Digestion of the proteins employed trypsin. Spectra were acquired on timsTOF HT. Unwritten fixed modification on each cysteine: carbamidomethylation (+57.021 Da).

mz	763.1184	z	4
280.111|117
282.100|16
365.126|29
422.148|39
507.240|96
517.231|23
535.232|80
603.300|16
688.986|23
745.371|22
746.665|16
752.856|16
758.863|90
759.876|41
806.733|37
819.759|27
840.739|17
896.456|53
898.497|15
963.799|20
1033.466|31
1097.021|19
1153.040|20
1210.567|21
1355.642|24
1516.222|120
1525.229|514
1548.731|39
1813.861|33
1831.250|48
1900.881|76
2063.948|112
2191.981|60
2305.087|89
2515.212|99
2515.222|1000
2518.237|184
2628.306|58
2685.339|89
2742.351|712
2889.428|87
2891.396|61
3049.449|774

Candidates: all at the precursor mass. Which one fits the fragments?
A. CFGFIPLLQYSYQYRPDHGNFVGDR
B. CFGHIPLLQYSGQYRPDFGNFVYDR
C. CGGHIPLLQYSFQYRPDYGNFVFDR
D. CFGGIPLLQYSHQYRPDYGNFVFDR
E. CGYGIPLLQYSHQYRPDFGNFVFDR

(D)
Matched b and y fragment ions: 5 for A, 6 for B, 3 for C, 18 for D and 2 for E.

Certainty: near certain
Annotation: 280.111 is a2 | 365.126 is b3 | 422.148 is b4 | 507.240 is a5 | 517.231 is b5-H2O | 535.232 is b5 | 745.371 is b7 | 758.863 is precursor-NH3++++ | 806.733 is y19+++ | 963.799 is y24+++ | 1153.040 is y18++ | 1355.642 is b12-H2O | 1525.229 is precursor++ | 1548.731 is y12 | 1813.861 is y14 | 1900.881 is y15 | 2063.948 is y16 | 2191.981 is y17 | 2305.087 is y18 | 2515.212 is y20 | 2628.306 is y21 | 2685.339 is y22 | 2742.351 is y23 | 2889.428 is y24 | 3049.449 is precursor